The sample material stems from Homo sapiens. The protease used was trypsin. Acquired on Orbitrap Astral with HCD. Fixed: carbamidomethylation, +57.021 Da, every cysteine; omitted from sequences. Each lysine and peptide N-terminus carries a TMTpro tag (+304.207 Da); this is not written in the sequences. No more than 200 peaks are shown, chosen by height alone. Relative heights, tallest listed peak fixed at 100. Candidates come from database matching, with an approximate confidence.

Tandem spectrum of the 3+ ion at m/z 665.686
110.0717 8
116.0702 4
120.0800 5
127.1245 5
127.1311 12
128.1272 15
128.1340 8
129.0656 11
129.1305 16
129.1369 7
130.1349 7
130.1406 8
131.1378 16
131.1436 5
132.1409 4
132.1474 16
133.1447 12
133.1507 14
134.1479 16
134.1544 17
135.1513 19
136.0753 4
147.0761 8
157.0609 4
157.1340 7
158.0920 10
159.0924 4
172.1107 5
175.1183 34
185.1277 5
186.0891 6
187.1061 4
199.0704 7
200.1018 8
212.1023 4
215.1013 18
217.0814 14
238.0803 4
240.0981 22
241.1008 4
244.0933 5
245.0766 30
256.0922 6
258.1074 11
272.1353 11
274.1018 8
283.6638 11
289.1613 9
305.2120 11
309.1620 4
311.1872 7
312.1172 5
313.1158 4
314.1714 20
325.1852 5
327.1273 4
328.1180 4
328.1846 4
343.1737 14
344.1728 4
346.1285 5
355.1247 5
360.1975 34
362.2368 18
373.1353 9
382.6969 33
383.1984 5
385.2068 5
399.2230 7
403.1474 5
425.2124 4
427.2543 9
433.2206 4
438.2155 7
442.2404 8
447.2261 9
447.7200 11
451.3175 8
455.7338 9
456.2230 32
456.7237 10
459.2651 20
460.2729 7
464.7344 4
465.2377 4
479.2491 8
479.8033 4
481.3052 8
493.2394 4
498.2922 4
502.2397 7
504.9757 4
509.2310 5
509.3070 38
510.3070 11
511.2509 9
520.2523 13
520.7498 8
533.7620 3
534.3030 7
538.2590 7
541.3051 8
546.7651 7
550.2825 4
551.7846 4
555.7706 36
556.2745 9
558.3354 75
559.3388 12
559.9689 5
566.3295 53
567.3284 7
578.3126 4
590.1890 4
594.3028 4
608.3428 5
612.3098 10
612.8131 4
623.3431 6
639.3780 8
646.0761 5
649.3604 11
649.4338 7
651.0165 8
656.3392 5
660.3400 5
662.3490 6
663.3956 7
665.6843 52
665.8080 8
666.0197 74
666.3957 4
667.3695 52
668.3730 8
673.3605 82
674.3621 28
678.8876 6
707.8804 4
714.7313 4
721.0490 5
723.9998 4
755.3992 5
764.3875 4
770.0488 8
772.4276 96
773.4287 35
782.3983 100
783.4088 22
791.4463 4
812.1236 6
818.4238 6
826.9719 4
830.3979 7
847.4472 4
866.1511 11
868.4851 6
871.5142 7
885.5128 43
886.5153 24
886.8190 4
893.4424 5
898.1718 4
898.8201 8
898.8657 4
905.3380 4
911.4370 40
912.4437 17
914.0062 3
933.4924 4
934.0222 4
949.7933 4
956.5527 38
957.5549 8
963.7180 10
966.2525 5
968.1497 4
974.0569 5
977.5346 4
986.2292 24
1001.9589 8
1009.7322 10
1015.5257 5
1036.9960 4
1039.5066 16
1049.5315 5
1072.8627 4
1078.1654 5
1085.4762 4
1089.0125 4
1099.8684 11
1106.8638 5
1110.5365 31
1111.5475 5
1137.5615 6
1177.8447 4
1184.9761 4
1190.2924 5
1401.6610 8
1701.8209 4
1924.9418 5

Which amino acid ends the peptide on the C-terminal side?
Arginine, symbol R.

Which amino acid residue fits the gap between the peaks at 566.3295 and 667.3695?
The residue mass of threonine (T) is 101.0477, which matches the gap of 101.0400.

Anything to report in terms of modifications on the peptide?
Modifications to report: none.

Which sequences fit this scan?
{"GFGTDEQAIVDVVANR": 0.99}

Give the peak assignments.
b5+ 782.3983
y7+ 772.4276
y6+ 673.3605
y5+ 558.3354
precursor+++ iso1 666.0197
b3+ 566.3295
b4+ 667.3695
precursor+++ 665.6843
y8+ 885.5128
b6+ 911.4370
b2+ 509.3070
y9+ 956.5527
y7+ iso1 773.4287
y3+ 360.1975
y1+ 175.1183
b8+ 1110.5365
int DE 245.0766
y6+ iso1 674.3621
y8+ iso1 886.5153
int EQ-H2O 240.0981
b5+ iso1 783.4088
y4+ 459.2651
int VDV 314.1714
reporter ion 135.1513
b1+ 362.2368
int VD 215.1013
reporter ion 134.1544
b6+ iso1 912.4437
reporter ion 131.1378
reporter ion 134.1479
reporter ion 129.1305
b7+ 1039.5066
reporter ion 132.1474
reporter ion 128.1272
int TD 217.0814
y3-NH3+ 343.1737
reporter ion 133.1507
reporter ion 133.1447
y5+ iso1 559.3388
reporter ion 127.1311
b4-H2O+ 649.3604
int EQ 258.1074
intact tag 305.2120
y2-NH3+ 272.1353
b2+ iso1 510.3070
y1-NH3+ 158.0920
int DEQ 373.1353
y2+ 289.1613
int IVDV 427.2543
y9+ iso1 957.5549
reporter ion 130.1406
int QA 200.1018
y5-NH3+ 541.3051
a4+ 639.3780
y4-NH3+ 442.2404
b4+ iso1 668.3730
reporter ion 128.1340
int GTD 274.1018
a2+ 481.3052
int AIVD 399.2230
int AI-CO 157.1340
reporter ion 129.1369
y4+ iso1 460.2729
b3+ iso1 567.3284
int TD-H2O 199.0704
reporter ion 130.1349
y8-NH3+ 868.4851
int GTD-H2O 256.0922
int DVVA 385.2068
reporter ion 131.1436
int GTDE 403.1474
int DEQ-H2O 355.1247
int AI 185.1277
b8+ iso1 1111.5475
y7-NH3+ 755.3992
y6-NH3+ 656.3392
immonium F 120.0800
reporter ion 127.1245
b5-H2O+ 764.3875
reporter ion 132.1409
int IVD 328.1846
int EQ-H2O iso1 241.1008
int VD-CO 187.1061